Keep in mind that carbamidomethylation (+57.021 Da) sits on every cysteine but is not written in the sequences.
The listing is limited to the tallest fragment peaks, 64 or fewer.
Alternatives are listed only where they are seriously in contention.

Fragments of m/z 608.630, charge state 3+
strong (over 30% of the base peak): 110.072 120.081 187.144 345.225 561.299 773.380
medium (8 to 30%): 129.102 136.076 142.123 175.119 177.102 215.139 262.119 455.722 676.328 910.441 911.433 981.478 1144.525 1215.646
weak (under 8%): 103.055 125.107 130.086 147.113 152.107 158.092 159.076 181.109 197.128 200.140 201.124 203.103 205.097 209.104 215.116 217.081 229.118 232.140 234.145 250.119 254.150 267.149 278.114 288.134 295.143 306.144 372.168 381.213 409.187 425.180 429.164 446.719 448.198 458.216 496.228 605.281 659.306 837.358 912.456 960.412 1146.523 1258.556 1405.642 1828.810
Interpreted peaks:
mz,ion
110.07,immonium H
120.08,immonium F
136.08,immonium Y
158.09,y1-NH3
159.08,int TG
175.12,y1
177.10,int GF-CO
181.11,int AH-CO
187.14,a2
197.13,b2-H2O
201.12,int DI-CO
205.10,int GF
209.10,int AH
215.12,y2-NH3
215.14,b2
217.08,int DT
229.12,int DI
232.14,y2
250.12,int NY-CO
254.15,b3-H2O
262.12,int FN
267.15,int FF-CO
278.11,int NY
288.13,int TGF-H2O
295.14,int FF
306.14,int TGF
345.23,y3
372.17,int YAH
409.19,int FFN
425.18,int FNY
429.16,int PDTD
446.72,y8-H2O 2+
455.72,y8 2+
561.30,y5
659.31,y6-NH3
676.33,y6
773.38,y7
910.44,y8
981.48,y9
1405.64,y12
Top hit: ITGFFNYAHPDTDIGR
Certainty: secure, 99%
Theoretical neutral mass: 1822.8638 Da
Share of listed intensity explained: 80%
Backbone bonds with an ion: 10 of 15
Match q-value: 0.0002
From protein: ABC transporter permease (TPE_1913, S5ZP39)

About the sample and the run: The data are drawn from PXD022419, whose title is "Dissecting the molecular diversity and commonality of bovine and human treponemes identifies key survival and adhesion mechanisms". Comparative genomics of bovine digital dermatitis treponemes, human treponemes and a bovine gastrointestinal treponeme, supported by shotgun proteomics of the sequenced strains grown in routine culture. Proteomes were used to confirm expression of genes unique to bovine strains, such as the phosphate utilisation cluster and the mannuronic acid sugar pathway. The sample: organism: Treponema pedis; material: cell pellet. Proteins were subjected to digestion with trypsin. The peptides were measured on Q Exactive.